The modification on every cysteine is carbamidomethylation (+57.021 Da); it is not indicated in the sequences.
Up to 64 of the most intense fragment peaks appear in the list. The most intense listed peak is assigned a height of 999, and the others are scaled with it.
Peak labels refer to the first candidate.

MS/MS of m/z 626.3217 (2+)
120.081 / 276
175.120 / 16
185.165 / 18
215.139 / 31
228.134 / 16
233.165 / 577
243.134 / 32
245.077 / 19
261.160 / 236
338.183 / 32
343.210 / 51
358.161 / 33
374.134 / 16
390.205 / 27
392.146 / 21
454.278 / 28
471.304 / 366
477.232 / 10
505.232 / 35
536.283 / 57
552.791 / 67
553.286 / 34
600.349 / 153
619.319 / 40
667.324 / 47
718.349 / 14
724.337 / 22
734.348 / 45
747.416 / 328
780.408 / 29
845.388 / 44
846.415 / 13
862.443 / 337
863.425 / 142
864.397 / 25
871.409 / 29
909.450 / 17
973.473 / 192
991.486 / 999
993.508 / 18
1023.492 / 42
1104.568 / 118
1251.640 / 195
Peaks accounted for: 120.08 = F immonium, 215.14 = int LE-CO, 233.17 = a2, 243.13 = int LE, 245.08 = int ED, 261.16 = b2, 358.16 = int LED, 374.13 = int EDF-H2O, 390.21 = b3, 392.15 = int EDF, 454.28 = y4-NH3, 471.30 = y4, 477.23 = a4, 505.23 = b4, 552.79 = y9²⁺, 600.35 = y5, 747.42 = y6, 862.44 = y7, 973.47 = y8-H2O, 991.49 = y8, 1104.57 = y9, 1251.64 = p
Top candidate: FLEDFEPARK
How sure: firm
Modified residues: none | Calculated monoisotopic mass: 1250.6295 Da | Error: -0.6 ppm | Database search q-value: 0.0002 | Neutral mass: 1250.629 Da

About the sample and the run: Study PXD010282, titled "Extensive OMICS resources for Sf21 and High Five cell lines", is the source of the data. Organisms in this study: Spodoptera frugiperda and Trichoplusia ni. Conditions of this sample: strain: High Five; material: cells; extract: tryptic peptides, high pH reversed-phase prefractionated; method: MaxQuant Andromeda peak list, HCD FTMS. Proteolysis: trypsin. The peak lists were processed by MaxQuant, which moves fragments of known charge to their 1+ m/z.